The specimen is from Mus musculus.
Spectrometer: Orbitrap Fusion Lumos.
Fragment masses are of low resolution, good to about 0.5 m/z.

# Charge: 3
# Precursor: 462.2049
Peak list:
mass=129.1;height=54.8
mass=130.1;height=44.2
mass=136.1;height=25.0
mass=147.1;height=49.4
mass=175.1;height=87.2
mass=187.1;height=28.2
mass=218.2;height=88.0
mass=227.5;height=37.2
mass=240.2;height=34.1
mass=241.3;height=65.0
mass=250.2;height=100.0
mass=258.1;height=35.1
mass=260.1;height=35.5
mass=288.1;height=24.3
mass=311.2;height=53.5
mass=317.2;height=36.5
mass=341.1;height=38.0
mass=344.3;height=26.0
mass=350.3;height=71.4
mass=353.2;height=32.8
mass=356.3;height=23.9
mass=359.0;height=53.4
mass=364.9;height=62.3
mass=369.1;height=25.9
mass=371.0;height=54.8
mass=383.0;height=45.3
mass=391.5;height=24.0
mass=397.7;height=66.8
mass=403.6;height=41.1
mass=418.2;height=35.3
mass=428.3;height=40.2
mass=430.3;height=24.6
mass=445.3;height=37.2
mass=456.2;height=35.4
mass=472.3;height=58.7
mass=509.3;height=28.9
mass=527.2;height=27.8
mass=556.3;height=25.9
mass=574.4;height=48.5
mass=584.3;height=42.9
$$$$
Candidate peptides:
* KEES(ph)AGEEQVAK: 99%
Modified residues: phosphorylation on S4 | Chemical formula: C53H90N15O26P | Matched intensity: 27% | Protein: Neurofilament light polypeptide (Nefl, P08551) | Residues: 529-540 | Taxon: Mus musculus | Measured neutral mass: 1383.593 Da
Peak labels: 129.1: y1-H2O+, 147.1: y1+, 218.2: y2+, 258.1: b2+, 317.2: y3+, 369.1: b3-H2O+, 445.3: y4+, 527.2: b5-H3PO4+, 556.3: y5-H2O+, 574.4: y5+, 584.3: b10++ or b6-H3PO4+